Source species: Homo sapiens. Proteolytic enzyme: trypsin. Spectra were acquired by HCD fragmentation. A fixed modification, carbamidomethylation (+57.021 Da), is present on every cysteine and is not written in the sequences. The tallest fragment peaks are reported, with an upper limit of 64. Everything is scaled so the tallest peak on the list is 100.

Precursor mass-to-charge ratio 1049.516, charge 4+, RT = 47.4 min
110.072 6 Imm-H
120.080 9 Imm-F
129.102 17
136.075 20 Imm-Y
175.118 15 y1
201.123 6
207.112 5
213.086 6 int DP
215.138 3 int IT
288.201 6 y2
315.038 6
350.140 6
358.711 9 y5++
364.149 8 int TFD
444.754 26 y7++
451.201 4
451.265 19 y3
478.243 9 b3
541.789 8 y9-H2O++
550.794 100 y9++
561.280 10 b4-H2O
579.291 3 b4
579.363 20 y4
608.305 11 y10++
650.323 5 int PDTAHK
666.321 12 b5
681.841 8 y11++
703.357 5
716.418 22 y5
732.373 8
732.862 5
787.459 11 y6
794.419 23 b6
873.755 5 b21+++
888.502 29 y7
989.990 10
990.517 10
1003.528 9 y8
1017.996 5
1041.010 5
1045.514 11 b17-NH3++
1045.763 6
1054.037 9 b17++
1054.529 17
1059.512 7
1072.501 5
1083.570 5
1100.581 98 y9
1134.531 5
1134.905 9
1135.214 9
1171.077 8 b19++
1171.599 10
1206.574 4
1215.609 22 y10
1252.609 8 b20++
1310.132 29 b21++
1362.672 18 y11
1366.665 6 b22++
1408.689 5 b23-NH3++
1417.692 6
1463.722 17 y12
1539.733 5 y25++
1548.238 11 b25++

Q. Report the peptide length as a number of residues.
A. Residues: 34.

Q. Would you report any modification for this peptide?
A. No modifications to list.

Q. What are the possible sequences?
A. KYWTSKPEPSTREQFLQYAYDITFDPDTAHKYLR [99%]

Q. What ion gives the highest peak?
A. m/z 550.794 is due to y9++, that is, the last 9 residues (PDTAHKYLR), charge 2+.

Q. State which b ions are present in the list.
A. b3, b4, b5, b6, b17, b19, b20, b21, b22 and b25.

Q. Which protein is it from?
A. Tripartite motif-containing protein 16 (TRIM16, O95361), residues 354 to 387.